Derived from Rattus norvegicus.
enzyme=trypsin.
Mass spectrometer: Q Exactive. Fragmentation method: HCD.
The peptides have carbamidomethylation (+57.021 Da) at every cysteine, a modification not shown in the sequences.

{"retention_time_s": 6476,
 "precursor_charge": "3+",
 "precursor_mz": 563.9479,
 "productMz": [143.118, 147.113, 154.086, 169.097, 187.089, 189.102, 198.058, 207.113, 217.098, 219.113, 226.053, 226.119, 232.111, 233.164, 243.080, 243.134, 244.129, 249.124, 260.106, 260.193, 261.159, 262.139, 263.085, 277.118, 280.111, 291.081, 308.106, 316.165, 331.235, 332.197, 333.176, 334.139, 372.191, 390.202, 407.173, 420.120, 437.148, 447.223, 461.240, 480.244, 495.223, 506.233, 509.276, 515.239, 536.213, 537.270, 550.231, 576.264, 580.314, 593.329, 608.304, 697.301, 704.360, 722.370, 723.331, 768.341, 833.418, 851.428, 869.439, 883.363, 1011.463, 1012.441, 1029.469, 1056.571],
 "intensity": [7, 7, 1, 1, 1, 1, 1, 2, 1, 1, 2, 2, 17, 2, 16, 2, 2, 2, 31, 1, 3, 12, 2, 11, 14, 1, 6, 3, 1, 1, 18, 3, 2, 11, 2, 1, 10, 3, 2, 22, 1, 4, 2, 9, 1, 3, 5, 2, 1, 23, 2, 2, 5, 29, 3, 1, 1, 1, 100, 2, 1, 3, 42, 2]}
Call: FSDFHGYTQYLALK
Probability: 0.90
Other candidates: n/a
Mods: none | Molecular formula: C81H112N18O22 | Monoisotopic mass: 1688.8199 Da | Error: +1.2 ppm | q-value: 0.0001 | Protein match: NXPE family member 4 (Nxpe4, Q5XI89) | Measured neutral mass: 1688.822 Da
Assignments: 147.113 [y1], 1056.571 [y9], 207.113 [a2], 331.235 [y3], 260.193 [y2], 217.098 [b2-H2O]
Probably mixed in: VCFELFADK (2+, m/z 564.77): 260.106 [b2], 262.139 [y2], 333.176 [y3], 407.173 [b3], 480.244 [y4], 593.329 [y5], 722.370 [y6], 869.439 [y7], 1029.469 [y8]